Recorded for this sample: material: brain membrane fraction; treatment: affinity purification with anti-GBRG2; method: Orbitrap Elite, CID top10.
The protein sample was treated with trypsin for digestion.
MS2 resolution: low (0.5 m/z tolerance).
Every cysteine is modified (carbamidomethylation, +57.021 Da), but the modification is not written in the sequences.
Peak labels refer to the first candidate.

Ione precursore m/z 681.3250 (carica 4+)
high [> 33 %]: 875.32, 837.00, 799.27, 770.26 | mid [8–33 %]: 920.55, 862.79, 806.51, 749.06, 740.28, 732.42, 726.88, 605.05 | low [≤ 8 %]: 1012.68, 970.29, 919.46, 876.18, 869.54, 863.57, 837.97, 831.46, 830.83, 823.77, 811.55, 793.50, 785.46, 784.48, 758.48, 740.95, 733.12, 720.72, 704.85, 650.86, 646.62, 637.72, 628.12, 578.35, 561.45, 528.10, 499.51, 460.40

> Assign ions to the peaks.
919.46: y8+ | 806.51: y14++ | 862.79: y15++ +I | 920.55: y16++ +D | 732.42: y19+++ +QKV | 770.26: y20+++ +L | 799.27: y21+++ +S | 837.00: y22+++ +I | 875.32: y23+++ +D | 784.48: b7+ | 605.05: y11++ or b11-H2O++ | 740.28: y13-NH3++ or y13-H2O++ | 749.06: y13++ or b13-H2O++

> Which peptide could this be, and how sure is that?
VDISLQKVDIDQCSSDGWFSGTHK (0.99)